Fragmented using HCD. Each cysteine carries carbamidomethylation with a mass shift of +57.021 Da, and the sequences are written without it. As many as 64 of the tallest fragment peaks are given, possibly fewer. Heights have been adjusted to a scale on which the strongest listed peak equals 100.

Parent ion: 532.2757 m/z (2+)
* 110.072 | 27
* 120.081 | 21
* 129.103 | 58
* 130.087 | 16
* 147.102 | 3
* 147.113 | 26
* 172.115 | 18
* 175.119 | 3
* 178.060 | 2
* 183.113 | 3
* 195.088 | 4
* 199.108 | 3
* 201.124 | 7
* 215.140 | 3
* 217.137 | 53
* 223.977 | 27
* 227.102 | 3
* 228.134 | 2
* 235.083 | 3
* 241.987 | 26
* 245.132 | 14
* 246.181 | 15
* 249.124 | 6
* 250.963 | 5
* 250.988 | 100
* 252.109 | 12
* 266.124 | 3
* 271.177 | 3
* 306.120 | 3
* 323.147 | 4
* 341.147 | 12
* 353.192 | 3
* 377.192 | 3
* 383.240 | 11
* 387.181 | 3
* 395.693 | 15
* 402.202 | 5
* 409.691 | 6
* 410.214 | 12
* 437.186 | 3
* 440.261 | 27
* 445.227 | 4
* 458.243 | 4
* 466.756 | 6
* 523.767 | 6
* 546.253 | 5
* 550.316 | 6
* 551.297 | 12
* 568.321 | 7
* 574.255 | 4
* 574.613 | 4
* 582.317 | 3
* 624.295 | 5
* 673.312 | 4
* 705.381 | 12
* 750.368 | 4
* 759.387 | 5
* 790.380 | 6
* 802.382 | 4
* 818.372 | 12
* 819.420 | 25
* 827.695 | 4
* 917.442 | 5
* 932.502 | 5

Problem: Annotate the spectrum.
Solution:
- Imm-H, 110.072
- y1-H2O, 129.103
- y1-NH3, 130.087
- y1, 147.113
- int GH, 195.088
- a2, 217.137
- int LN, 228.134
- b2, 245.132
- y2, 246.181
- int NH, 252.109
- int HQ, 266.124
- int HQG, 323.147
- y6++, 353.192
- y3, 383.240
- b7++, 409.691
- y7++, 410.214
- int NHQG, 437.186
- y4, 440.261
- y8-NH3++, 458.243
- y8++, 466.756
- precursor-NH3++, 523.767
- y5-NH3, 551.297
- y5, 568.321
- b5, 624.295
- y6, 705.381
- a7, 790.380
- b7, 818.372
- y7, 819.420
- b8, 917.442
- y8, 932.502

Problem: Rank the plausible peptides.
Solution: {"MLNHQGHVK": "confident, 99%"}

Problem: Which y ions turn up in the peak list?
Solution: y1, y2, y3, y4, y5, y6, y7 and y8.

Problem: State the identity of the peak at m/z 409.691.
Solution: That's b7++ at m/z 409.691, in other words the first 7 residues (MLNHQGH), charge 2+.

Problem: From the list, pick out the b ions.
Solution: b2, b5, b7 and b8.

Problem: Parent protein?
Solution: Ribosomal protein S6 kinase beta-1 (RPS6KB1, P23443), residues 225 to 233.